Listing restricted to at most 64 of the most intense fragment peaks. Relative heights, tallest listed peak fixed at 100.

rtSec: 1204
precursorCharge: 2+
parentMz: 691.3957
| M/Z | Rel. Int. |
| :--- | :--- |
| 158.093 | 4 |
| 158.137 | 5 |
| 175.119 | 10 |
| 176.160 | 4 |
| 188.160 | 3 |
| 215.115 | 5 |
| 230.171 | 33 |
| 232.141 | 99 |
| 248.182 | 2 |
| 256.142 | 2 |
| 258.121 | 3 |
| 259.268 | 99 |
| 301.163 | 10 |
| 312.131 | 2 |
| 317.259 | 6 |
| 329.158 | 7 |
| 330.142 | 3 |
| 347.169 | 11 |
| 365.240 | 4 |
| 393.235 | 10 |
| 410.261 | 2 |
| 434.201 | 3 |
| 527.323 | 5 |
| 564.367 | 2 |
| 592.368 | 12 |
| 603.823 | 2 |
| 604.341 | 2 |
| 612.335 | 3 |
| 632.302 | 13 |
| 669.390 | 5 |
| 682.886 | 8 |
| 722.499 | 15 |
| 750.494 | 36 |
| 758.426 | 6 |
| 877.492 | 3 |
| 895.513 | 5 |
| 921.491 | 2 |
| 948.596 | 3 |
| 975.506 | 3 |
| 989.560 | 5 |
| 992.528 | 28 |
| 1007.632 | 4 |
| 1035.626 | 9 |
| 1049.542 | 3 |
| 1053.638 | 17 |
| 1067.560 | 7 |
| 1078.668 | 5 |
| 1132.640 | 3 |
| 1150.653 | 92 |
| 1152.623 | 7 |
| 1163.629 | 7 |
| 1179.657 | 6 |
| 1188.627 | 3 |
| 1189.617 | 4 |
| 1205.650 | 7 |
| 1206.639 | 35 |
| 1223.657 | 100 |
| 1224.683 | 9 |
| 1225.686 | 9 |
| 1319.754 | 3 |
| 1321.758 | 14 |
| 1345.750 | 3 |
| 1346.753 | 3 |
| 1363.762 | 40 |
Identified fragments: 175.119 y1 +R, 232.141 y2 +G, 347.169 y3 +N[+0.9840], 434.201 y4 +S, 632.302 y6 +PT, 989.560 y7 +K[+229.1629], 393.235 b1 +[+229.1629]-Y, 750.494 b2 +K[+229.1629], 948.596 b4 +PT, 1035.626 b5 +S, 1150.653 b6 +N[+0.9840], 604.341 b7^2 +G, 158.093 y1-17, 215.115 y2-17, 329.158 y3-18, 330.142 y3-17, 1132.640 b6-18, 365.240 a1, 722.499 a2, 1007.632 a5, 682.886 precursor-17^2, 230.171 whole tag
Peptide: [+229.1629]-YK[+229.1629]PTSN[+0.9840]GR
Probability correct: 99%
Next best: none found
Modified residues: a TMT 6/10/11-plex tag on the N-terminus, a TMT 6/10/11-plex tag on K2 and deamidation on N6
Formula: C55[13C]8H102N14[15N]2O18
Monoisotopic mass: 1380.7767 Da
Precursor error: +0.1 ppm
Organism: Bacillus subtilis
Neutral mass: 1380.777 Da
Residues whose order the peaks leave open: P3-T4

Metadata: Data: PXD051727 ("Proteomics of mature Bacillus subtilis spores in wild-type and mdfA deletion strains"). Organism of origin: Bacillus subtilis PY79. Conditions of this sample: strain: PY79; material: mature spores; extract: high pH reversed-phase peptide fraction; fraction: 4. The proteins had been digested by trypsin. Instrument | Orbitrap Fusion.